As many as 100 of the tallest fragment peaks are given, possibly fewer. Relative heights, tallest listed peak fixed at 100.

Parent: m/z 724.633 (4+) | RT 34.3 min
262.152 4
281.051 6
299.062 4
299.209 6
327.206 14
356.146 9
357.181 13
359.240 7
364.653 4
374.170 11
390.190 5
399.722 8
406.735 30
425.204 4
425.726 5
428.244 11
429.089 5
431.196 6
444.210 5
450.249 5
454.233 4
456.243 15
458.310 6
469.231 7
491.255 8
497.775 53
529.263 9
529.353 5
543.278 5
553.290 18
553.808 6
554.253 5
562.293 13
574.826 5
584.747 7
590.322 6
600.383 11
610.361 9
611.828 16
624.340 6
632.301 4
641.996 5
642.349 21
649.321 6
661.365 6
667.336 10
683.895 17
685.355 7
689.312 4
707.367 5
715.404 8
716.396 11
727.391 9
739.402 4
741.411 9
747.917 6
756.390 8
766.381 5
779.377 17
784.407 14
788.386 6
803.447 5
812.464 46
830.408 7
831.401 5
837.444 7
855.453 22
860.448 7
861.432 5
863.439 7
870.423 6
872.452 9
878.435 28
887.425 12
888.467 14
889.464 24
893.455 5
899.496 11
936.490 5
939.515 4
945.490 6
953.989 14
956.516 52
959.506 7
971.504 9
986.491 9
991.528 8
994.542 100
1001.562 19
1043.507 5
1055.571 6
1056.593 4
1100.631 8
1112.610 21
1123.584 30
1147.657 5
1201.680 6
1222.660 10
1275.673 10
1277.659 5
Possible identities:
#1 VASAEALVGGVPTPEELYGVGSPDAAVALR (99%)
Chemical formula: C128H207N33O43
Theoretical neutral mass: 2894.5026 Da
Share of listed intensity explained: 32%
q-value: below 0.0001
Taxon: Myxococcus xanthus
Measured neutral mass: 2894.503 Da
Residues whose order the peaks leave open: V1-A6, P12-T13, P14-L17, A28-R30
Matched peaks: 359.240 y3, 458.310 y4, 529.353 y5, 600.383 y6, 715.404 y7, 812.464 y8, 406.735 y8(2+), 899.496 y9, 450.249 y9(2+), 956.516 y10, 1055.571 y11, 1112.610 y12, 1275.673 y13, 872.452 y17(2+), 971.504 y19(2+), 529.263 b6, 642.349 b7, 741.411 b8, 855.453 b10, 863.439 y17-H2O(2+), 624.340 b7-H2O, 837.444 b10-H2O, 327.206 int LVGG, 356.146 int PEE, 425.204 int PTPE, 454.233 int PDAAV, 469.231 int PEEL, 689.312 int PEELYG

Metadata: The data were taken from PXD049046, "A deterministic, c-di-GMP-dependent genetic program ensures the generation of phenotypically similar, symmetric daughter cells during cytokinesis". Material from Myxococcus xanthus was analysed. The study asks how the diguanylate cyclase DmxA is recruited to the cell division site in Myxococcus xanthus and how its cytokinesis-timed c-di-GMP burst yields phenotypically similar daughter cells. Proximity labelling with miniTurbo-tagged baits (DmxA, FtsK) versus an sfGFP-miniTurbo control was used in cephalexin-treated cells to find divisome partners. The sample: material: cells; treatment: biotin 100 µM and cephalexin 35 µg/ml; time: 4 h; medium: 1% CTT liquid medium; extract: streptavidin enrichment of biotinylated proteins, on-bead tryptic digest. The proteins were cleaved with trypsin. Which instrument and fragmentation? Orbitrap Exploris 480 and HCD.